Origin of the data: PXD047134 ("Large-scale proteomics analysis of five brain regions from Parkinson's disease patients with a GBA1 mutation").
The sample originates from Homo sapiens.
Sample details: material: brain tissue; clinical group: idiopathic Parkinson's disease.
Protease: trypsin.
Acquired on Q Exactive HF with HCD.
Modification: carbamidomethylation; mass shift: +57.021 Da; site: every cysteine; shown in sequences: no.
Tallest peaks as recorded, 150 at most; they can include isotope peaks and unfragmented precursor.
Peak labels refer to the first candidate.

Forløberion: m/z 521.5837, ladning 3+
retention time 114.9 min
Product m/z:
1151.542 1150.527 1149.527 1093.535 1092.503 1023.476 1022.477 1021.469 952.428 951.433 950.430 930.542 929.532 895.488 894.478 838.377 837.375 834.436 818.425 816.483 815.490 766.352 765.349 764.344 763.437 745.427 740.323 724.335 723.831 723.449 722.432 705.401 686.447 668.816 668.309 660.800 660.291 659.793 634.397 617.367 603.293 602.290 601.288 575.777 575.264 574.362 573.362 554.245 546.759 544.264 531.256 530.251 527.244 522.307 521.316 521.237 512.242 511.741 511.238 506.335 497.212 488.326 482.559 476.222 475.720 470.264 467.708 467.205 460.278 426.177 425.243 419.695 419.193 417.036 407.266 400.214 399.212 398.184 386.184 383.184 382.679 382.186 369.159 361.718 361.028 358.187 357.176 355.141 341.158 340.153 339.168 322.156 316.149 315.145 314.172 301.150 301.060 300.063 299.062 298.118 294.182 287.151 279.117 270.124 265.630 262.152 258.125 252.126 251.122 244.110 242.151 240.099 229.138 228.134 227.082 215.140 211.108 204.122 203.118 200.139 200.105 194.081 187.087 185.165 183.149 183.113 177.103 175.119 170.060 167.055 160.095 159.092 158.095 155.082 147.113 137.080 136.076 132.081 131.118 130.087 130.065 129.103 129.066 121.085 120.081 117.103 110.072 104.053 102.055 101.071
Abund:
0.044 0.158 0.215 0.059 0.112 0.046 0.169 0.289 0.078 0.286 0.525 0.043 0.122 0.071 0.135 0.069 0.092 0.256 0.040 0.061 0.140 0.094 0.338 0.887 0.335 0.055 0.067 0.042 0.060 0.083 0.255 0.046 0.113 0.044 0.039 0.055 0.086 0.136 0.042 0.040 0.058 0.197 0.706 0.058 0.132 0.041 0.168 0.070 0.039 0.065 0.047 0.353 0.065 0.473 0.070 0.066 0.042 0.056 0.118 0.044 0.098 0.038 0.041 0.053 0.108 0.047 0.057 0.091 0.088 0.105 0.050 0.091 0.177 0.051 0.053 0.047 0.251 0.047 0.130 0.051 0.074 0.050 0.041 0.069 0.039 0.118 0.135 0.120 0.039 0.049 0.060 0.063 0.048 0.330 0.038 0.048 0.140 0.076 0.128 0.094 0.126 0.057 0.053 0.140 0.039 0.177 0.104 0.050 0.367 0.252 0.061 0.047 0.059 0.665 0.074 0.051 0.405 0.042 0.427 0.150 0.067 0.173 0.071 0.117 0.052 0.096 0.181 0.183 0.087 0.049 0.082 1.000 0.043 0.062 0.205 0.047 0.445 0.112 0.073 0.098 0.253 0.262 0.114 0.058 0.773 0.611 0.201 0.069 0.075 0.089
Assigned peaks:
175.119 → y1
262.152 → y2
399.212 → y3
530.251 → y4
265.630 → y4 2+
601.288 → y5
301.150 → y5 2+
382.679 → y6 2+
950.430 → y7
475.720 → y7 2+
1021.469 → y8
511.238 → y8 2+
1092.503 → y9
546.759 → y9 2+
1149.527 → y10
575.264 → y10 2+
668.309 → y11 2+
228.134 → b2
158.095 → y1-NH3
382.186 → y3-NH3
512.242 → y4-H2O
467.205 → y7-NH3 2+
659.793 → y11-NH3 2+
211.108 → b2-NH3
200.139 → a2
129.066 → int GA
200.105 → int GAA
244.110 → int WG
258.125 → int AW
287.151 → int QW-CO
315.145 → int QW
386.184 → int WGAA
101.071 → imm. Q
104.053 → imm. M
110.072 → imm. H
136.076 → imm. Y
159.092 → imm. W
137.080 → imm. Y M+1
160.095 → imm. W M+1
229.138 → b2 M+1
316.149 → int QW M+1
383.184 → y6 2+ M+1
400.214 → y3 M+1
467.708 → y7-NH3 2+ M+1
476.222 → y7 2+ M+1
511.741 → y8 2+ M+1
531.256 → y4 M+1
602.290 → y5 M+1
603.293 → y5 M+2
660.291 → y11-NH3 2+ M+1
668.816 → y11 2+ M+1
951.433 → y7 M+1
952.428 → y7 M+2
1022.477 → y8 M+1
1023.476 → y8 M+2
1150.527 → y10 M+1
Putative IDs: {"VQWGAAWYAMHSR": "99%"}
Modified residues: none
Formula: C72H99N21O17S
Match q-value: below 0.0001
Residues the ladder does not order: V1-Q2
Likely co-fragmented peptide: LNELLEAIK (2+), giving y1 147.113, b3 357.176, y4 460.278, b4 470.264, y5 573.362, y6 686.447, y7 815.490, y8 929.532